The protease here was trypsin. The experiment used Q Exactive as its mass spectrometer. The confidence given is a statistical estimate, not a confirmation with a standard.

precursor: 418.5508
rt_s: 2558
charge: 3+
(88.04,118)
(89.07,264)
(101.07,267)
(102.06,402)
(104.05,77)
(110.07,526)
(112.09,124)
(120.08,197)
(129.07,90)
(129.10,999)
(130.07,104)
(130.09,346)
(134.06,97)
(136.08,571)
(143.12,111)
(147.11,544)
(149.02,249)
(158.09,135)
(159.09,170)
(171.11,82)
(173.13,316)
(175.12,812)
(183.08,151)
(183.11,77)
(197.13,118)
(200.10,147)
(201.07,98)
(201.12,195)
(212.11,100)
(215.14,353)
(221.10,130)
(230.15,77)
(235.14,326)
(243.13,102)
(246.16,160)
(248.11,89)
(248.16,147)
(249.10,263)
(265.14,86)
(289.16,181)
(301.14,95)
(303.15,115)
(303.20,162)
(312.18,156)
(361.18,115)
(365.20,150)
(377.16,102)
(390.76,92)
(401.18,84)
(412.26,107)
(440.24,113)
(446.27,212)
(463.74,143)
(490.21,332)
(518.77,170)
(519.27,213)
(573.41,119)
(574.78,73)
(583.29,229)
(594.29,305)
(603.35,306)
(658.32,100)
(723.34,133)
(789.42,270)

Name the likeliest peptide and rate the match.
1) AQQHWGSGVGVK, probability 99%

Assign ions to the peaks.
147.11 y1, 303.20 y3, 230.15 y5(2+), 603.35 y7, 789.42 y8, 463.74 y9(2+), 200.10 b2, 129.10 y1-18, 130.09 y1-17, 518.77 y10-18(2+), 519.27 y10-17(2+), 583.29 y11-17(2+), 183.08 b2-17, 101.07 imm Q, 110.07 imm H, 159.09 imm W